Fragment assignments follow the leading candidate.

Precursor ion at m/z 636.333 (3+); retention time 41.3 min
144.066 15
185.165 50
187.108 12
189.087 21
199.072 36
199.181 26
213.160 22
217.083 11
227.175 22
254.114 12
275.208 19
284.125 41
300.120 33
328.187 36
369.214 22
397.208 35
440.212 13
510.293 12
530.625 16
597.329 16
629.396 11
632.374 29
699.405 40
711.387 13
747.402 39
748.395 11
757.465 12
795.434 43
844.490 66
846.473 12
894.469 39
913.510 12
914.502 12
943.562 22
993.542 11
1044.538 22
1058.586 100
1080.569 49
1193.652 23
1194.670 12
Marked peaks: 275.208 y2, 632.374 y5, 747.402 y6, 894.469 y7, 993.542 y8, 1080.569 y9, 1193.652 y10, 597.329 y10++, 711.387 y12++, 795.434 y14++, 530.625 y14+++, 217.083 b2, 187.108 y3-NH3++, 199.072 b2-H2O, 300.120 b3-H2O, 189.087 a2, 284.125 int. PAD, 397.208 int. PADI, 510.293 int. PADII
Top hit: DTTPADIISVFN(+0.98)NKDKK
Conf.: probable
Mods: deamidation on N12
Elemental formula: C83H135N21O30
Calculated monoisotopic mass: 1905.9684 Da
Backbone bonds with an ion: 10 of 16
Precursor neutral mass: 1905.977 Da
Residues the ladder does not order: D1-T2, P4-A5, D6-I7, N13-D15

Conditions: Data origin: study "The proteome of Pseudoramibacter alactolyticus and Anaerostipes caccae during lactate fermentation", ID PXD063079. The study covers Anaerostipes caccae and Pseudoramibacter alactolyticus. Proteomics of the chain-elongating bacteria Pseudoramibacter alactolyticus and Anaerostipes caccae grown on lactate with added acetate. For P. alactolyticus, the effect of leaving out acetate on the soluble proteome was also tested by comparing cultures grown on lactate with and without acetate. Proteolytic enzyme: trypsin. Run on Q Exactive, fragmented with HCD.